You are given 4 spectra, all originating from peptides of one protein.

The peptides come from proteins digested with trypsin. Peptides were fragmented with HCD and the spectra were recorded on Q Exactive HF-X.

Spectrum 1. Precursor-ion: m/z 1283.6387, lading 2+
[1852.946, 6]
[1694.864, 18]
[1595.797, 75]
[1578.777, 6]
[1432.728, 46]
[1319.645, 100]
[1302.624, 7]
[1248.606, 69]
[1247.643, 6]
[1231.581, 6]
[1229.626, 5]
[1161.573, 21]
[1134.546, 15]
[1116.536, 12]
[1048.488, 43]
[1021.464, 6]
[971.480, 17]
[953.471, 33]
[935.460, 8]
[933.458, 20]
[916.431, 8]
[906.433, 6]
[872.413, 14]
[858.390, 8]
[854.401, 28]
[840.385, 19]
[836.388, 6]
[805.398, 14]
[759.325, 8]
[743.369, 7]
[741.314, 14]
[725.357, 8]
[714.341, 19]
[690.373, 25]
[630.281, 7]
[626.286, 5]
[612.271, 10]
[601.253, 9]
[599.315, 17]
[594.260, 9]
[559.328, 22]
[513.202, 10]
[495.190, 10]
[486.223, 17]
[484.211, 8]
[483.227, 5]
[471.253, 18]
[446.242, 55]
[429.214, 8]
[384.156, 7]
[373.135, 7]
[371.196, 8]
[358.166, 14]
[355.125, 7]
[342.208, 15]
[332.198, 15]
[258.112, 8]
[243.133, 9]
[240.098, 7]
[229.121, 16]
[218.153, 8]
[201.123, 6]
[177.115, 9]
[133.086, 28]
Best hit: IDIEQDGTVYIASLDQDMINNAK
Certainty: firm, 99%
Peak annotations:
- a2, 201.123
- y2, 218.153
- b2, 229.121
- int EQ, 258.112
- y3, 332.198
- b3, 342.208
- int DIE, 358.166
- int IEQ, 371.196
- y4-NH3, 429.214
- y4, 446.242
- b4, 471.253
- int DIEQ, 486.223
- y5, 559.328
- b5, 599.315
- y6, 690.373
- b6, 714.341
- y7, 805.398
- b8-H2O, 854.401
- b8, 872.413
- y8-NH3, 916.431
- y8, 933.458
- b9-H2O, 953.471
- b9, 971.480
- y9, 1048.488
- b10-H2O, 1116.536
- b10, 1134.546
- y10, 1161.573
- b11-H2O, 1229.626
- y11-NH3, 1231.581
- b11, 1247.643
- y11, 1248.606
- y12-NH3, 1302.624
- y12, 1319.645
- y13, 1432.728
- y14-NH3, 1578.777
- y14, 1595.797
- y15, 1694.864
- y17, 1852.946

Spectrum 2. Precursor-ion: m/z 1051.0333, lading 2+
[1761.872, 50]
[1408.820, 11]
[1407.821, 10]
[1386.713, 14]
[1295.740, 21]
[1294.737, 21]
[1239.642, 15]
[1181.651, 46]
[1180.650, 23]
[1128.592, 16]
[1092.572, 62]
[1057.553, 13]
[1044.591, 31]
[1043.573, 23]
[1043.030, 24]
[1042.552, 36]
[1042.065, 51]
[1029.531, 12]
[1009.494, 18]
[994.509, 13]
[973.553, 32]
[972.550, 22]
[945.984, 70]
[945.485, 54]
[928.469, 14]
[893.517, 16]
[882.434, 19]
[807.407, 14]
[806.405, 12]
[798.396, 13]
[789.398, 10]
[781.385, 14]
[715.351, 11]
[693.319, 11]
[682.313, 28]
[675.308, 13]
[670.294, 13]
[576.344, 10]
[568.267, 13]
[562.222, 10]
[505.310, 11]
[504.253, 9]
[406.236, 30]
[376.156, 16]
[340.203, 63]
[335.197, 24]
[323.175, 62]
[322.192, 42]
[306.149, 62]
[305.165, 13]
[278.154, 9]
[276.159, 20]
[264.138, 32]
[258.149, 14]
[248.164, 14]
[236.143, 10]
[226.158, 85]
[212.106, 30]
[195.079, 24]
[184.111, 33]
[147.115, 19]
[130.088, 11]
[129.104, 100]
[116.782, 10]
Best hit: NPKPYDFFPLTVNYEEK
Certainty: firm, 99%
Peak annotations:
- y1-H2O, 129.104
- y1-NH3, 130.088
- y1, 147.115
- a2, 184.111
- b2-NH3, 195.079
- b2, 212.106
- y2-H2O, 258.149
- y2, 276.159
- b3-H2O, 322.192
- b3-NH3, 323.175
- b3, 340.203
- int PYD, 376.156
- int KPYD, 504.253
- y4, 568.267
- int PYDFF, 670.294
- y5, 682.313
- b6, 715.351
- y6, 781.385
- y7, 882.434
- y15^2, 945.485
- y15^2 isotope, 945.984
- b8, 1009.494
- y9, 1092.572
- y10, 1239.642
- y11, 1386.713
- y14, 1761.872
Probably co-isolated: EADYTLLLHAGPEIAVASTK, 2+, precursor 1050.08. Ions: y2 248.164, y3 335.197, y4 406.236, y6 576.344, b6 693.319, b7 806.405, y10 972.550, y12 1180.650

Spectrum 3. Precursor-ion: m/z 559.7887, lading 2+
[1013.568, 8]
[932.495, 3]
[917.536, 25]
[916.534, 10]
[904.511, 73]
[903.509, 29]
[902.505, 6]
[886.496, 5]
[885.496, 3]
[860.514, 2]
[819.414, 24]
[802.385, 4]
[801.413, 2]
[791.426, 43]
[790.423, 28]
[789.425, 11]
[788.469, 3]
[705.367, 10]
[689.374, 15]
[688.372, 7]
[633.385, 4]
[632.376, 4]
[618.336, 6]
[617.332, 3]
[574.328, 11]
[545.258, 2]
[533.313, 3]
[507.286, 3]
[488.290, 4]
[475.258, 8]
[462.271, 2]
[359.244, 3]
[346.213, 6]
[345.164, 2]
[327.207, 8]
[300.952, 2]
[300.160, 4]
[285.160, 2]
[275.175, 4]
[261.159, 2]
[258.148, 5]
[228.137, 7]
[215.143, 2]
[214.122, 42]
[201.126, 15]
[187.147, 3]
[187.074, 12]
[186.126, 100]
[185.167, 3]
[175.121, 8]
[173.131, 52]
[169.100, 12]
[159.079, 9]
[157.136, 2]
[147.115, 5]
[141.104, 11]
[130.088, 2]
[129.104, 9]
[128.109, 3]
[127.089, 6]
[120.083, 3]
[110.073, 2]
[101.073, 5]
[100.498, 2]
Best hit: DAINMVEAGAK
Certainty: firm, 99%
Peak annotations:
- y1-H2O, 129.104
- y1-NH3, 130.088
- y1, 147.115
- a2, 159.079
- b2, 187.074
- y2-NH3, 201.126
- y3-NH3, 258.148
- y3, 275.175
- b3, 300.160
- y4, 346.213
- y5, 475.258
- y6, 574.328
- y7, 705.367
- y8-NH3, 802.385
- y8, 819.414
- y9, 932.495
Probably co-isolated: NVLTAEEIAR, 2+, precursor 558.31. Ions: y1 175.121, b2 214.122, b3 327.207, y3 359.244, y4 488.290, y5 617.332, y6 688.372, y7 789.425, y8 902.505

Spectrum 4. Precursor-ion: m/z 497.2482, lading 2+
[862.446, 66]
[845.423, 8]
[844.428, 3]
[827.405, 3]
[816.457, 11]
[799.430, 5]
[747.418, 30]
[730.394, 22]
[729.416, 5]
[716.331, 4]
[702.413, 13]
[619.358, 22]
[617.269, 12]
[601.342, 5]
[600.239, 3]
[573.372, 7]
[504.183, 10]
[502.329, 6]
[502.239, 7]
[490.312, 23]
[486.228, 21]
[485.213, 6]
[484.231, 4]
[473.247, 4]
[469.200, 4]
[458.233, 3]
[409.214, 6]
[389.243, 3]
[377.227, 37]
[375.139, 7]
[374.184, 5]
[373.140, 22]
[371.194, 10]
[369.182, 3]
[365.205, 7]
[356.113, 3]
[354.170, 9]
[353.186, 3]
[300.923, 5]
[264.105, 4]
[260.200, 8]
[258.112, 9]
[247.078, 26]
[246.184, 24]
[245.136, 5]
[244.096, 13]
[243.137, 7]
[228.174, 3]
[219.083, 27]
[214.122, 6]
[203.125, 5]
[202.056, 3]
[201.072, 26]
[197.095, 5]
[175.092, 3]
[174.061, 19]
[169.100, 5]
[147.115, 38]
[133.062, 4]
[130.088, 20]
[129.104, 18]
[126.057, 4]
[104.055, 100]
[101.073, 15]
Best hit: MDQEIMVK
Certainty: firm, 99%
Peak annotations:
- immonium Q, 101.073
- immonium M, 104.055
- y1-H2O, 129.104
- y1-NH3, 130.088
- y1, 147.115
- a2, 219.083
- y2-H2O, 228.174
- int EI, 243.137
- int DQ, 244.096
- int IM, 245.136
- y2, 246.184
- b2, 247.078
- int QE, 258.112
- y6-H2O^2, 365.205
- int DQE, 373.140
- b3, 375.139
- y3, 377.227
- int EIMV, 473.247
- int DQEI, 486.228
- y4, 490.312
- int QEIM, 502.239
- b4, 504.183
- b5-NH3, 600.239
- y5-H2O, 601.342
- b5, 617.269
- y5, 619.358
- y6-NH3, 730.394
- y6, 747.418
- y7-H2O, 844.428
- y7-NH3, 845.423
- y7, 862.446

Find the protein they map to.
Polyribonucleotide nucleotidyltransferase (pnp, A0A1D2KHP7, Brochothrix thermosphacta).

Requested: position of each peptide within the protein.
NPKPYDFFPLTVNYEEK (49-65), DAINMVEAGAK (183-193), IDIEQDGTVYIASLDQDMINNAK (591-613), MDQEIMVK (672-679).

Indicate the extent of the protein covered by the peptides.
Covered: 59 of 703 residues = 8%.